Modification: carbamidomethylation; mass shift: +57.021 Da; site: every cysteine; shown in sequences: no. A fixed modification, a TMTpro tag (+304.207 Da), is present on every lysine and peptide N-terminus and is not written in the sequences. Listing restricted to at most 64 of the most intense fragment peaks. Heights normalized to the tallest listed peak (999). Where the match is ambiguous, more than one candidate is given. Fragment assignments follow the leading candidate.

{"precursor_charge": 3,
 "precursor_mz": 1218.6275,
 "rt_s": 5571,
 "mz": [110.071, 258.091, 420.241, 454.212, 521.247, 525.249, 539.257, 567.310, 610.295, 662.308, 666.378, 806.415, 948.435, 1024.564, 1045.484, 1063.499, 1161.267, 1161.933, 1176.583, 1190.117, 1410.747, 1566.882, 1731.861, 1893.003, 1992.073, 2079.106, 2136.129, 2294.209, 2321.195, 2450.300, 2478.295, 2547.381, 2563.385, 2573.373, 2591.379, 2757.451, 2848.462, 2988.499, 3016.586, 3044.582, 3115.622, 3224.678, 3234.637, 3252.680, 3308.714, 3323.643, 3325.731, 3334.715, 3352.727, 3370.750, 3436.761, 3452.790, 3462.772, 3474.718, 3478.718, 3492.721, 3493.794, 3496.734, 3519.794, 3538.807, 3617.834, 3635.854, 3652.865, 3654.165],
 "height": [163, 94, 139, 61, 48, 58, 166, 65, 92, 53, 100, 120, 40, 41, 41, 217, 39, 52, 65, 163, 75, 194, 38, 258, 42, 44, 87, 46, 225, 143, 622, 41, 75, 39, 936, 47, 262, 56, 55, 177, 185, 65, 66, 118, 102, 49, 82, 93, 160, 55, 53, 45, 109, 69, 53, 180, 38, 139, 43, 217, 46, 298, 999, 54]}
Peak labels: y5 (539.257), y6 +A (610.295), y8 +PV (806.415), y10 +PC (1063.499), y11 +L (1176.583), y30 (2988.499), y32 +FV (3234.637), b1 +D (420.241), b2 +F (567.310), b3 +V (666.378), b7 (1024.564), b12 (1566.882), b16 (1893.003), b17 +V (1992.073), b18 +S (2079.106), b19 +G (2136.129), b21++ +WG (1190.117), b22 +V (2478.295), b23 +L (2591.379), b25 +PC (2848.462), b27 +PV (3044.582), b28 +A (3115.622), b29 +H (3252.680), b32 +TQG (3538.807), y5-H2O (521.247), y9-H2O (948.435), y10-H2O (1045.484), b23-H2O (2573.373), a22 (2450.300), a23 (2563.385), a27 (3016.586), a29 (3224.678), int. PC (258.091), int. PCPV (454.212), int. PCPVA (525.249), int. PCPVAH (662.308), H immonium (110.071)
Best candidate: DFVGTTVSSVLRPGGDVSGWGVLPCPVAHTQGP (99%)
Formula: C156[13C]7H254N42[15N]2O49S
Theoretical neutral mass: 3652.8633 Da
Precursor error: -0.7 ppm
Intensity explained: 62%
Bonds covered: 17 of 32
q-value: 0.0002
Precursor neutral mass: 3652.861 Da

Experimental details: This sample is of Rattus norvegicus origin. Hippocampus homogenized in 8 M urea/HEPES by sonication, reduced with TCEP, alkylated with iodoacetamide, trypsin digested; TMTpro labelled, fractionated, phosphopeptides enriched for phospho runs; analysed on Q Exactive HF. Conditions of this sample: material: hippocampus; time: aged (70 weeks old at start); tmt mix: ethanol gavage and water gavage rats; fraction: 14. Protease: trypsin. Tandem mass spectra were obtained on Q Exactive HF.